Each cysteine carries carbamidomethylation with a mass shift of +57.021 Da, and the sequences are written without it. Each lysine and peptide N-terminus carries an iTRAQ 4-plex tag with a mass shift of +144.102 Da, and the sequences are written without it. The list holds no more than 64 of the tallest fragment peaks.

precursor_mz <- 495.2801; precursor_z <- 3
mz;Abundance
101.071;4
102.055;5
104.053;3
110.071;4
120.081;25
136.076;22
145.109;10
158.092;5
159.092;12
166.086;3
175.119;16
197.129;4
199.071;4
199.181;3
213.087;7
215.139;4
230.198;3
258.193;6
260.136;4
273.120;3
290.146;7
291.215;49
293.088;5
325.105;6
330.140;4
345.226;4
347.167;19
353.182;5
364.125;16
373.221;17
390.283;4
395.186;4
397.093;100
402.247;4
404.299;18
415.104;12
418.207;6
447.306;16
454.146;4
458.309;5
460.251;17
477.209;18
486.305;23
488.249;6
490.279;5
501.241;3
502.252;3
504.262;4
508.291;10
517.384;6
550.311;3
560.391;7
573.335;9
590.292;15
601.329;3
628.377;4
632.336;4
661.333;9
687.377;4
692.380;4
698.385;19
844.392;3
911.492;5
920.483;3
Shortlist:
- DLLPDVNIIGN[Deamidated]R, secure, 99%
Molecular formula: C62[13C]3H110N17[15N]O21
Theoretical neutral mass: 1482.8164 Da
Explained intensity: 27%
Observed mass: 1482.818 Da
Fragment matches: {"whole tag": 145.109, "y1-NH3": 158.092, "y1": 175.119, "b1": 260.136, "y2-NH3": 273.120, "y2": 290.146, "y3-NH3": 330.140, "a2": 345.226, "y3": 347.167, "b2": 373.221, "a3": 458.309, "y4": 460.251, "b3": 486.305, "y5": 573.335, "y6": 687.377, "b5": 698.385, "b7": 911.492}

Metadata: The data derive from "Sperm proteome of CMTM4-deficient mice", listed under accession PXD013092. The origin of the sample is Mus musculus. Recorded for this sample: material: sperm; itraq mix: Cmtm4 knockout and wild type. Enzyme used for proteolysis: trypsin. Mass spectrometer: Q Exactive.